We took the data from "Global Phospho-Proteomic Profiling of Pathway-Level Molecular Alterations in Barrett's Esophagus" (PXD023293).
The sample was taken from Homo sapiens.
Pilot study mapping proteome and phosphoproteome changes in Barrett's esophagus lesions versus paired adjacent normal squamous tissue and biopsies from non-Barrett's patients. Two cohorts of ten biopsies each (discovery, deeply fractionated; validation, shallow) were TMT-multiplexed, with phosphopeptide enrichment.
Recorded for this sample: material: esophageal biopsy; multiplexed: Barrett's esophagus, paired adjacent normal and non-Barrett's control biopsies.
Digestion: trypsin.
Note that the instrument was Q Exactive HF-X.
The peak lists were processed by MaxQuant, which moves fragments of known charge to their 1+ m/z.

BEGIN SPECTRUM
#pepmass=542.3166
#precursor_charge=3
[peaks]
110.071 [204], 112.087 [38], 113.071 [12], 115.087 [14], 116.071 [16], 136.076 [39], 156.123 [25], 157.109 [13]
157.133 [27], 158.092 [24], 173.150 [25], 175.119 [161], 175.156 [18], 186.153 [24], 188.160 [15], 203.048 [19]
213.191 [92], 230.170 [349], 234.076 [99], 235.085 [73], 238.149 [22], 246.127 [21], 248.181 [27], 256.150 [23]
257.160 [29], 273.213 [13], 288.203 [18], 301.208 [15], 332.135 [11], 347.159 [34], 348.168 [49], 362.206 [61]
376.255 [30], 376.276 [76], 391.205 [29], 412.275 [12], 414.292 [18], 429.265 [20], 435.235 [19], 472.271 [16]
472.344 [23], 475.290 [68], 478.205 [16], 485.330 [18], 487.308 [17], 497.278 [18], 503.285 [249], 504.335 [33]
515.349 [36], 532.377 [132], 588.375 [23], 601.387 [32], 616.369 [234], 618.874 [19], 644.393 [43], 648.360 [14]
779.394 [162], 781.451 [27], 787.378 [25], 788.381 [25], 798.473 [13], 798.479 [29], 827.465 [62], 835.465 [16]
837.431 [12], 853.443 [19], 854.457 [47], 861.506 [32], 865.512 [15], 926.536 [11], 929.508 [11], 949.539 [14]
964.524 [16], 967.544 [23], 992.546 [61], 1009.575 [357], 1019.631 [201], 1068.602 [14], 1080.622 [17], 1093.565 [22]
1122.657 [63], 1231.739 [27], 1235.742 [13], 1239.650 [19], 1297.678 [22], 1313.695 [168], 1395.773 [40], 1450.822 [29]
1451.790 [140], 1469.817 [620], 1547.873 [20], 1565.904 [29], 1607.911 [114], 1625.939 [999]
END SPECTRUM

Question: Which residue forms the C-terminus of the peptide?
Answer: R = arginine.

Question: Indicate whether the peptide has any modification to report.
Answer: Yes - a TMT 6/10/11-plex tag on the N-terminus, carbamidomethylation on C1 and a TMT 6/10/11-plex tag on K8.

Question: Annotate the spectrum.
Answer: y1 = 175.119, y2 = 532.377, y4 = 798.479, y6 = 1009.575, y7 = 1122.657, y8 = 1235.742, b2 = 503.285, b3 = 616.369, b5 = 827.465, b6 = 964.524, b7 = 1093.565, b8 = 1450.822, y1-H2O = 157.109, y1-NH3 = 158.092, y2-NH3 = 515.349, y3-NH3 = 644.393, y4-NH3 = 781.451, y6-NH3 = 992.546, a1 = 362.206, a2 = 475.290, a3 = 588.375, PNHE internal = 478.205, PNHEK[TMT6plex] internal = 835.465, immonium H = 110.071, immonium R-NH3 = 112.087, cleaved tag = 230.170

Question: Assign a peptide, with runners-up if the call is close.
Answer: [TMT6plex]-C[Carbamidomethyl]IIPNHEK[TMT6plex]R, firm

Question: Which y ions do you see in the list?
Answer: y1, y2, y4, y6, y7 and y8.

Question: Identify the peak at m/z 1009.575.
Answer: m/z 1009.575 is assigned as y6, that is, the last 6 residues (PNHEKR), charge 1+.